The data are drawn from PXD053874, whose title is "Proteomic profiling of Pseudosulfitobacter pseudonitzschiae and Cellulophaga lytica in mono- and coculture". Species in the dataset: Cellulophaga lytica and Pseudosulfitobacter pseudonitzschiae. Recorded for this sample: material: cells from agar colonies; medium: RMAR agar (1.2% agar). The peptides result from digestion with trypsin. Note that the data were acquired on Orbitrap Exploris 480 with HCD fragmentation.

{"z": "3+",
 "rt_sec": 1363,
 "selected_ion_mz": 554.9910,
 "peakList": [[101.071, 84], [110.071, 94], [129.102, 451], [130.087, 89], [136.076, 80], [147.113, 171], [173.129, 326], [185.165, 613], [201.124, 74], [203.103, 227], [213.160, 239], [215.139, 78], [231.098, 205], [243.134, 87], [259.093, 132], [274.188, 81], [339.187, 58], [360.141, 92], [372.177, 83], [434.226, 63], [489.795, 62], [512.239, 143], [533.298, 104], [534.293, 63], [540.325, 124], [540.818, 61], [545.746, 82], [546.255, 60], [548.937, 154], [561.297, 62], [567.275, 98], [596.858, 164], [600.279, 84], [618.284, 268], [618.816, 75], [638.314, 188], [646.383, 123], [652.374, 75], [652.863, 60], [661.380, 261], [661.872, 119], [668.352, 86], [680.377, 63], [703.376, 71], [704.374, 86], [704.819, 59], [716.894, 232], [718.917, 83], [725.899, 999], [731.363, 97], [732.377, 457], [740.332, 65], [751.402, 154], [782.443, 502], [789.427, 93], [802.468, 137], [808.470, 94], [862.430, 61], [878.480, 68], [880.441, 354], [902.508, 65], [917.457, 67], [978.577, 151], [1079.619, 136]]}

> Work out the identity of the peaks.
101.071 = imm(Q), 129.102 = y1-H2O, 130.087 = y1-NH3, 136.076 = imm(Y), 147.113 = y1, 185.165 = a2, 213.160 = b2, 215.139 = internal LT, 243.134 = internal LE, 259.093 = internal EE, 372.177 = internal LEE, 489.795 = y8(2+), 596.858 = y10(2+), 652.374 = y11-H2O(2+), 652.863 = y11-NH3(2+), 661.380 = y11(2+), 680.377 = y5, 716.894 = y12-H2O(2+), 725.899 = y12(2+), 782.443 = y13(2+), 808.470 = y6, 978.577 = y8, 1079.619 = y9

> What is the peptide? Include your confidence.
{"VLEELTGLKNQYKK": "90%"}
Another precursor seems to contribute: TEELASFGEK (2+, m/z 555.77): 231.098 = b2, 360.141 = b3, 567.275 = y5, 638.314 = y6, 751.402 = y7, 880.441 = y8